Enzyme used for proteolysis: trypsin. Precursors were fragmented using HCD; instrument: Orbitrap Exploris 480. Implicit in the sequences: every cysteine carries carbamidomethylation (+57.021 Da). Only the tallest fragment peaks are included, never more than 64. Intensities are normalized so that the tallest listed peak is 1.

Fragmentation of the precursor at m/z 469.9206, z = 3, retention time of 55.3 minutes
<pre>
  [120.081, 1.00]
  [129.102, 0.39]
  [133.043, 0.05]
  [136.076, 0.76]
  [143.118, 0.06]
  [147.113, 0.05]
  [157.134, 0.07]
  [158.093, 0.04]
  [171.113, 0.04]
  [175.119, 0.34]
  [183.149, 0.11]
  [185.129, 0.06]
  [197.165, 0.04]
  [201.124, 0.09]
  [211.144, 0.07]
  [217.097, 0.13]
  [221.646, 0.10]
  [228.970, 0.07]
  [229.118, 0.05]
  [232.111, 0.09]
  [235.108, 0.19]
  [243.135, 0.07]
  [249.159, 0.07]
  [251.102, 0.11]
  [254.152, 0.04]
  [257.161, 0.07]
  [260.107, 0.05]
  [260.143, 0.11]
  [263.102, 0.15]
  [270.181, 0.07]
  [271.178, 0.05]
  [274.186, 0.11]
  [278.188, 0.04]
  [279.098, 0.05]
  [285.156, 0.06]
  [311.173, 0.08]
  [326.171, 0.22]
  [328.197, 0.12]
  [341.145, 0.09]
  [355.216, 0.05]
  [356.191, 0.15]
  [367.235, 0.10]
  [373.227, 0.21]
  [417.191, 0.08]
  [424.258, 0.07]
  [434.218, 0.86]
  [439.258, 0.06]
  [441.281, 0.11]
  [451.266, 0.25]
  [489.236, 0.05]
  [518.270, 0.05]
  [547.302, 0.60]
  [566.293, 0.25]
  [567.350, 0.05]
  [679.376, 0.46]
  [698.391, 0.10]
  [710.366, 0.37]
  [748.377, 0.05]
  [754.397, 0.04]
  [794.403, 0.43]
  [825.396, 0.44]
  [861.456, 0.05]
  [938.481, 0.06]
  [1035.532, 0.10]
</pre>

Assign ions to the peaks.
133.043	immonium C(cam)
136.076	immonium Y
158.093	y1-NH3
175.119	y1
183.149	internal-IP-CO
201.124	internal-LD-CO
211.144	internal-IP
229.118	internal-LD
232.111	internal-CV-CO
251.102	internal-DY-CO
257.161	y2-NH3
260.107	internal-CV
260.143	b2
274.186	y2
279.098	internal-DY
326.171	internal-PLD
355.216	b3-H2O
373.227	b3
417.191	y3-NH3
434.218	y3
439.258	internal-IPLD
489.236	internal-PLDY
518.270	y8^2+
547.302	y4
566.293	y9-NH3^2+
698.391	b6
710.366	y5
825.396	y6
861.456	b7
938.481	y7
1035.532	y8

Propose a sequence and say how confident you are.
MKIPLDYLCVR [confident]

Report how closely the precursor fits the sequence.
From the calculated m/z, 469.9211, an error of -1.0 ppm follows.

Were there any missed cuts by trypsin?
Count: 1. Location: after K2.